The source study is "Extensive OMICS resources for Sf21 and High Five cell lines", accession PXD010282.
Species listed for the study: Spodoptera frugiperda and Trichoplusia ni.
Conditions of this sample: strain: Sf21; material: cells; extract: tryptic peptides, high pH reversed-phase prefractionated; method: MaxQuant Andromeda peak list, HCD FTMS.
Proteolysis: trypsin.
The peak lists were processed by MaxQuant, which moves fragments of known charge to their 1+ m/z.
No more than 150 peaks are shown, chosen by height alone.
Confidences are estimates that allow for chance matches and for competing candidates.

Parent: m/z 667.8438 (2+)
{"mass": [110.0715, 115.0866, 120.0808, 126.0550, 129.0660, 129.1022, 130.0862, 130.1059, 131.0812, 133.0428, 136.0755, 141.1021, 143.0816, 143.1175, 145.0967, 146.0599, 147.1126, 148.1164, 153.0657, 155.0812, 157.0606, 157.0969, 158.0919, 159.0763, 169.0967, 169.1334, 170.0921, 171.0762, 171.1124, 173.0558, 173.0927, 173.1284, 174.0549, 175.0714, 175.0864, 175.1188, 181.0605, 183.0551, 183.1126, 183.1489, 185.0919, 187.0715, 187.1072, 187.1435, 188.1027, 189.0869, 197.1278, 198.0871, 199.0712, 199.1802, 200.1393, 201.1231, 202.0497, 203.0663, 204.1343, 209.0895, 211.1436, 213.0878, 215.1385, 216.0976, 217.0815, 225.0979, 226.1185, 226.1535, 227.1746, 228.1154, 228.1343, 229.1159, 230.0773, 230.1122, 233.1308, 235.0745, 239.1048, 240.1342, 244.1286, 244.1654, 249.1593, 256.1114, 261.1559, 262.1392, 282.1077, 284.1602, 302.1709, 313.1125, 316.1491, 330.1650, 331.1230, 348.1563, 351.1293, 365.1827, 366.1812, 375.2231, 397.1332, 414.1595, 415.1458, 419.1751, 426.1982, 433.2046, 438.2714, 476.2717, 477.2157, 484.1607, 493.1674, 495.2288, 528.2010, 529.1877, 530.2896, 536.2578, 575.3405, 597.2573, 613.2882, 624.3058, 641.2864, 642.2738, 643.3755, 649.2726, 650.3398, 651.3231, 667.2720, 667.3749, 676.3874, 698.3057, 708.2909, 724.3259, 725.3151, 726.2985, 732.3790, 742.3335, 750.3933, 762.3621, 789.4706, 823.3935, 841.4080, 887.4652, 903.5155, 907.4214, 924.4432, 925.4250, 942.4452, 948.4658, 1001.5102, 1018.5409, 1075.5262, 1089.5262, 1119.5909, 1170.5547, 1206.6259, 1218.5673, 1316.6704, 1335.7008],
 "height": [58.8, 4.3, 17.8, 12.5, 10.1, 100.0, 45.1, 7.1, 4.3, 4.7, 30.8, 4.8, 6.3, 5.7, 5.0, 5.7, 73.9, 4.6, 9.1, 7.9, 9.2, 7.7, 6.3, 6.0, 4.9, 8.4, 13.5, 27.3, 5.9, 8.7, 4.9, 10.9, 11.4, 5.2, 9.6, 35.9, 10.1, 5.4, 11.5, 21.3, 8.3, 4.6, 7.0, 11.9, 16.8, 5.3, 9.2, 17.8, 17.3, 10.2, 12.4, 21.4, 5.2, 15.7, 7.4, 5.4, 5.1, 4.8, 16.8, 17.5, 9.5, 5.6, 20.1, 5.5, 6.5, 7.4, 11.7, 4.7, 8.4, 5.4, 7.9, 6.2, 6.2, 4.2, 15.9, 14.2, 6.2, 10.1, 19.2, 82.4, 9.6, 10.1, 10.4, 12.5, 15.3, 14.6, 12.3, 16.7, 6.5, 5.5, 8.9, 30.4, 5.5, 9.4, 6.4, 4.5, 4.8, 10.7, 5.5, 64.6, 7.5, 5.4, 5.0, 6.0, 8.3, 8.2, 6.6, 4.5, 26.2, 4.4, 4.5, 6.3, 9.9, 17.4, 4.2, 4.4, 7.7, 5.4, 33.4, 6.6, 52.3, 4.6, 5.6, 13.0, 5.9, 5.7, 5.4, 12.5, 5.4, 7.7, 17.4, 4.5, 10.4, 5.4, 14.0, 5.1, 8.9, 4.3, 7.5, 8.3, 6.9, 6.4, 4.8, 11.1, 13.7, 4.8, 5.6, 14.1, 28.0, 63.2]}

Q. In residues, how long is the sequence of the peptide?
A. It has 12 residues.

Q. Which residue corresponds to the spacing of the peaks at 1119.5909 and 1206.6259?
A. That is a gap of 87.0350, so it matches serine (S) (residue mass 87.0320).

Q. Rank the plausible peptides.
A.
* QSTDNLTVTLDK (confident, 99%)

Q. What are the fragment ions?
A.
m/z 129.1022: y1-H2O+
m/z 130.0862: y1-NH3+
m/z 130.1059: y1-H2O+ iso1
m/z 147.1126: y1+
m/z 148.1164: y1+ iso1
m/z 188.1027: a2+
m/z 198.0871: b2-H2O+
m/z 199.0712: b2-NH3+
m/z 216.0976: b2+
m/z 244.1286: y2-H2O+
m/z 262.1392: y2+
m/z 284.1602: int. TVT-H2O
m/z 302.1709: int. TVT
m/z 313.1125: int. TDN-H2O
m/z 330.1650: int. TLD
m/z 331.1230: int. TDN
m/z 375.2231: y3+
m/z 414.1595: b4-H2O+
m/z 415.1458: b4-NH3+
m/z 476.2717: y4+
m/z 528.2010: b5-H2O+
m/z 529.1877: b5-NH3+
m/z 575.3405: y5+
m/z 641.2864: b6-H2O+
m/z 642.2738: b6-NH3+
m/z 676.3874: y6+
m/z 742.3335: b7-H2O+
m/z 789.4706: y7+
m/z 841.4080: b8-H2O+
m/z 903.5155: y8+
m/z 942.4452: b9-H2O+
m/z 1001.5102: y9-NH3+
m/z 1018.5409: y9+
m/z 1119.5909: y10+
m/z 1170.5547: b11-H2O+
m/z 1206.6259: y11+

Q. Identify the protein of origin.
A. Histone-lysine N-methyltransferase EHMT1 isoform X1 (LOC118262757, A0A9R0DTV4, Spodoptera frugiperda), residues 16 to 27 (shared; other genes: 1).

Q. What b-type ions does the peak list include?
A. b2.